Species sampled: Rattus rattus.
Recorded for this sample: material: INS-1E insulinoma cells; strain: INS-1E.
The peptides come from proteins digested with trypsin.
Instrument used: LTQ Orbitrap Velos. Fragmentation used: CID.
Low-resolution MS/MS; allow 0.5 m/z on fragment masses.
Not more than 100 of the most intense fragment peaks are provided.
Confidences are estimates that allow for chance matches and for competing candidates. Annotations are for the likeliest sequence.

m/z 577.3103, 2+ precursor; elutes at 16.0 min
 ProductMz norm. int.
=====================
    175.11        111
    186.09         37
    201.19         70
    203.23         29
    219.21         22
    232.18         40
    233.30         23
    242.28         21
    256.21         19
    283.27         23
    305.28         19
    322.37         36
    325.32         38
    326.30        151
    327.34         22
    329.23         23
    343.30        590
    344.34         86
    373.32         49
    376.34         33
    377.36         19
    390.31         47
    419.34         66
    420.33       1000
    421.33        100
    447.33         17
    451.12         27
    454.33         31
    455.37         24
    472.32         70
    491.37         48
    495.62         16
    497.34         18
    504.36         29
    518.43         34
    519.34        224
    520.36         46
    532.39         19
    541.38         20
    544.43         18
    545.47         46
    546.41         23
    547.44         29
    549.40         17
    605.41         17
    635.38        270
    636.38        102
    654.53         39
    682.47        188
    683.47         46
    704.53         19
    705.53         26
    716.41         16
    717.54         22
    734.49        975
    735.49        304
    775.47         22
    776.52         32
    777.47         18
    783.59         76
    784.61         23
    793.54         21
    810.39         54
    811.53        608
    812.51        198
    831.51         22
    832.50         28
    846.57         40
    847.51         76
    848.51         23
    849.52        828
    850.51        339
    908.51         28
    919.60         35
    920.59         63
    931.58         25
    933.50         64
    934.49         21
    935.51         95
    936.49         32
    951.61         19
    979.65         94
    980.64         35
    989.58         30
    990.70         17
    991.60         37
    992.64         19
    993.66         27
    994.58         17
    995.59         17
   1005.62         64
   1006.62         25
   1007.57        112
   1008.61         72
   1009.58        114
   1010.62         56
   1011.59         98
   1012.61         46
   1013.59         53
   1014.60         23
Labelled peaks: {"175.11": "y1+", "343.30": "y3+", "472.32": "y4+", "635.38": "y5+", "734.49": "y6+", "420.33": "b1+", "519.34": "b2+", "682.47": "b3+", "811.53": "b4+", "908.51": "b5+", "979.65": "b6+", "325.32": "y3-H2O+", "326.30": "y3-NH3+", "454.33": "y4-H2O+", "793.54": "b4-H2O+", "491.37": "a2+", "654.53": "a3+", "421.33": "b1+ M+1", "520.36": "b2+ M+1", "636.38": "y5+ M+1", "683.47": "b3+ M+1", "735.49": "y6+ M+1", "812.51": "b4+ M+1", "980.64": "b6+ M+1"}
Top hit: [+304.2054]-DVYEPAR - very strong
Mods: an iTRAQ 8-plex tag on the N-terminus | Calculated mass: 1152.6082 Da | Precursor error: -1.9 ppm | Intensity explained: 58% | Bonds covered: 6 of 6 | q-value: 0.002 | Residues the ladder does not order: none